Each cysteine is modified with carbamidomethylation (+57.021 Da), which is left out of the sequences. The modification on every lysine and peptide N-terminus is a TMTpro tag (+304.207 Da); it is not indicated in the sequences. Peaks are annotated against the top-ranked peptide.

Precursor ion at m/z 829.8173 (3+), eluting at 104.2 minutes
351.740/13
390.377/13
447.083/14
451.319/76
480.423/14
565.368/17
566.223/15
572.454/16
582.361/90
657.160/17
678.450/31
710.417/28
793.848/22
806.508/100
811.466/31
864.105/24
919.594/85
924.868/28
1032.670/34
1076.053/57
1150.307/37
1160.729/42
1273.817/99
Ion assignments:
451.319 y1 +K
582.361 y2 +M
710.417 y3 +Q
811.466 y4 +T
565.368 b2 +FL
678.450 b3 +I
806.508 b4 +Q
919.594 b5 +I
1032.670 b6 +L
1160.729 b7 +Q
1273.817 b8 +L
Sequence: FLIQILQLMANSTQMK (0.99)
Modified residues: only the fixed ones
Formula: C100[13C]14H193N23[15N]4O29S2
Share of listed intensity explained: 70%
Cleavages seen: 11 of 15
Source protein: N-alpha-acetyltransferase 40 (NAA40, Q86UY6)
Residues: 154-169
Residues whose order the peaks leave open: F1-L2, M9-S12

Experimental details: Species sampled: Homo sapiens. Sample details: run type: fraction series; extract: whole proteome (no phospho-enrichment); tmt channels: vehicle (DMSO) or ALK inhibitor (AL1), monoculture or coculture with fibroblasts, 4 replicates each; fraction: 13. Digestion of the proteins employed trypsin. MS/MS acquired on Q Exactive.